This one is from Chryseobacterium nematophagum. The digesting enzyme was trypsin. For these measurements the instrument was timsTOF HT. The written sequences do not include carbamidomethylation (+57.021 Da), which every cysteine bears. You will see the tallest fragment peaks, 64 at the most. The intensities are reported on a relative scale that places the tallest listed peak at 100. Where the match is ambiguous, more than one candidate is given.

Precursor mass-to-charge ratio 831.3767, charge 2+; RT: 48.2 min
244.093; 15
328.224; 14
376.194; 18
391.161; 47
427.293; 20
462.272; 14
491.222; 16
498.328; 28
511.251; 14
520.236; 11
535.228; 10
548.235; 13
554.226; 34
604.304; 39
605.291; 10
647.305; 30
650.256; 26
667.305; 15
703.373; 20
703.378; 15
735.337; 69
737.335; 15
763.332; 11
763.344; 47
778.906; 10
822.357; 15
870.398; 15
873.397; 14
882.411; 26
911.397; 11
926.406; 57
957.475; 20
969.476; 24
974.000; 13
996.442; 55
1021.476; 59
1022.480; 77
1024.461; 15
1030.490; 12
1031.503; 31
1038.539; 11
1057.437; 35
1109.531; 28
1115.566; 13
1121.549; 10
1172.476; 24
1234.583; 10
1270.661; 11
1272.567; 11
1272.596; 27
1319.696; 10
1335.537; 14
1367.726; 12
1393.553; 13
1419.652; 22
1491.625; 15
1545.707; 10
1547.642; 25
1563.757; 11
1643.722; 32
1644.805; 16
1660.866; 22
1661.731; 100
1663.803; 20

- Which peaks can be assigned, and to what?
  y4+ 535.228
y5+ +D 650.256
y6+ +L 763.344
y7+ +Y 926.406
y8+ +M 1057.437
y9+ +D 1172.476
y10+ +Y 1335.537
y12+ +VG 1491.625
b6+ 605.291
p-H2O++ 822.357
p+ 1661.731

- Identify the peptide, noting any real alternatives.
  LGVGYDMYLDDMNR (prob. 0.99)